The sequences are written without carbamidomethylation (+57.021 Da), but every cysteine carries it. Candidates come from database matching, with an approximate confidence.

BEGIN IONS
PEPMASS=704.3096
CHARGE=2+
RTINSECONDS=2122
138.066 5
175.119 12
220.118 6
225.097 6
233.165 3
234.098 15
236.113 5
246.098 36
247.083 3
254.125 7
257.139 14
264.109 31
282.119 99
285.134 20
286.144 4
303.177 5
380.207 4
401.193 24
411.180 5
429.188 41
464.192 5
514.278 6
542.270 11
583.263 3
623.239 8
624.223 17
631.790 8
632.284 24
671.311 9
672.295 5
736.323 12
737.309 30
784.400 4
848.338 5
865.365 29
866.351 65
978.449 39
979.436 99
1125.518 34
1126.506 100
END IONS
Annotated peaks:
- y(1) +R, 175.12
- y(3) +CQ[+0.9840], 464.19
- y(4) +C, 624.22
- y(5) +L, 737.31
- y(6) +E, 866.35
- y(7) +I, 979.44
- y(8) +F, 1126.51
- y(9)++ +H, 632.28
- b(3) +GSH, 282.12
- b(4) +F, 429.19
- b(5) +I, 542.27
- b(6) +E, 671.31
- b(7) +L, 784.40
- y(6)-H2O, 848.34
- b(3)-H2O, 264.11
- b(4)-H2O, 411.18
- a(3), 254.13
- a(4), 401.19
- a(5), 514.28
- int(SH), 225.10
- int(HF-CO), 257.14
- int(HF), 285.13
Proposed sequence: GSHFIELCCQ[+0.9840]R
How sure: 0.99
Other possibilities: n/a
Mods: deamidation on Q10
Molecular formula: C58H90N18O19S2
Calculated mass: 1406.6071 Da
Precursor error: -1.7 ppm
Intensity explained: 74%
Bond coverage: 8 of 10
Taxon: Legionella pneumophila
Precursor neutral mass: 1406.605 Da
Order not fixed by the main ion series: G1-S2, C9-Q10

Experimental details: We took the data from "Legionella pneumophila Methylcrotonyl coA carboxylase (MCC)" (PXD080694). Species listed for the study: Legionella pneumophila subsp. pneumophila and Legionella pneumophila subsp. pneumophila str. Philadelphia 1. Experimental condition: strain: Philadelphia 1 (ATCC 33152); extract: StrepXT affinity purification, SDS-PAGE gel band. Proteins were cut into peptides with trypsin. Spectra from Orbitrap Exploris 240.